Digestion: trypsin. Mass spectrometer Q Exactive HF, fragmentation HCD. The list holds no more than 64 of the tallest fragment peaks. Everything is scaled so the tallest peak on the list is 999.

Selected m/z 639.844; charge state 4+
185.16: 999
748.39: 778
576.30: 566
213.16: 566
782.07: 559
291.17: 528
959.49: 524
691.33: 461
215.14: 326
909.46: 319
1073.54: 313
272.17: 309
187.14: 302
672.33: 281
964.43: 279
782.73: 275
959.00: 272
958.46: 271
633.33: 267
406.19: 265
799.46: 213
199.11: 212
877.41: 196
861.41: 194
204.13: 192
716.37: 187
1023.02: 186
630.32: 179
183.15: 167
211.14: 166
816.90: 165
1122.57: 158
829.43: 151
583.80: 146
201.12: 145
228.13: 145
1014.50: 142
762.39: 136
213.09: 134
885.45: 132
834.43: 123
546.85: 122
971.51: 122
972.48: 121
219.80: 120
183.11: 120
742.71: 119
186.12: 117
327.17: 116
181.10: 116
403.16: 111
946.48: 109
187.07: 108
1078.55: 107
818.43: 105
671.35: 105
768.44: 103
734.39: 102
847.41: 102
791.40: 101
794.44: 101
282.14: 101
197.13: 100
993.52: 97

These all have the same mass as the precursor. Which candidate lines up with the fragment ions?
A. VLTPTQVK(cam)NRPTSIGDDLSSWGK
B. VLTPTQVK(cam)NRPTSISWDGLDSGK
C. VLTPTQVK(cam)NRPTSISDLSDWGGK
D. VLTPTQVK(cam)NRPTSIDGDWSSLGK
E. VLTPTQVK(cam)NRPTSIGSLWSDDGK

Candidate B, VLTPTQVK(cam)NRPTSISWDGLDSGK. Count the b and y ions that match: 10 for A, 15 for B, 12 for C, 10 for D and 10 for E.

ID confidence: 0.90
Peak identities:
  181.10 int(TP-H2O)
  183.11 int(SI-H2O)
  185.16 a2
  186.12 y2-H2O
  187.14 int(LT-CO)
  197.13 int(LT-H2O)
  199.11 int(TP)
  201.12 int(SI)
  204.13 y2
  213.16 b2
  215.14 int(LT)
  228.13 int(QV)
  291.17 y3
  327.17 int(PTQ)
  406.19 y4
  576.30 y6
  691.33 y7
  748.39 y20^3
  782.07 y21^3
  816.90 y15^2
  877.41 y8
  909.46 y16^2
  959.00 y17^2
  964.43 y9
  1014.50 y18-NH3^2
  1023.02 y18^2
  1073.54 y19^2